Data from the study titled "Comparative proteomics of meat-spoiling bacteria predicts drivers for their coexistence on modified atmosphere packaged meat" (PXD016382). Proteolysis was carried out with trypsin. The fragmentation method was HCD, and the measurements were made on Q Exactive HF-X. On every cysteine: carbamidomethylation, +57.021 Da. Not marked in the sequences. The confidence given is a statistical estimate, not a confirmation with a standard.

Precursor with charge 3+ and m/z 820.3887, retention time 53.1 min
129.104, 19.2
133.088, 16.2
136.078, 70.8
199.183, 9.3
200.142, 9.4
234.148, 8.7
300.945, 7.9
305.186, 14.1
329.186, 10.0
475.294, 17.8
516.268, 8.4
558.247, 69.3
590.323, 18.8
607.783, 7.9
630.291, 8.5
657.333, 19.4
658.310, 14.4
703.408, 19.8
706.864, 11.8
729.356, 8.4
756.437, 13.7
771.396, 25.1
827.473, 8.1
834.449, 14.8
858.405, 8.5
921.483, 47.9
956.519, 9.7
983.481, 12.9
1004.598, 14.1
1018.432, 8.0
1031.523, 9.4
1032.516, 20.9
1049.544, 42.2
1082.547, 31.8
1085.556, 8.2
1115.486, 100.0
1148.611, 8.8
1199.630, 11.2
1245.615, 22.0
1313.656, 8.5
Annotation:
m/z 630.291: y5
m/z 729.356: y6
m/z 858.405: y7
m/z 1018.432: y8
m/z 1115.486: y9
m/z 558.247: y9²⁺
m/z 607.783: y10²⁺
m/z 658.310: b5
m/z 771.396: b6
m/z 983.481: b8
m/z 1082.547: b9
m/z 1245.615: b10
m/z 136.078: immonium Y
Best match: IEMHFLPDVYVPCEVCHGTR
Reliability: 0.90
Formula: C108H163N29O31S3 | Calculated mass: 2458.1232 Da | Bonds covered: 10 of 19 | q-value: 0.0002 | Neutral mass: 2458.144 Da | Order not fixed by the main ion series: I1-F5, P7-D8, C16-R20
Further peaks fit a co-eluting peptide: AKVETQVAEENNVQSMIDGLASK [z=3] - b2 200.142, y2 234.148, y3 305.186, y5 475.294, y6 590.323, y7 703.408, b7 756.437, b8 827.473, y8 834.449, y9 921.483, b9 956.519, y10 1049.544, b10 1085.556, y11 1148.611, b12 1313.656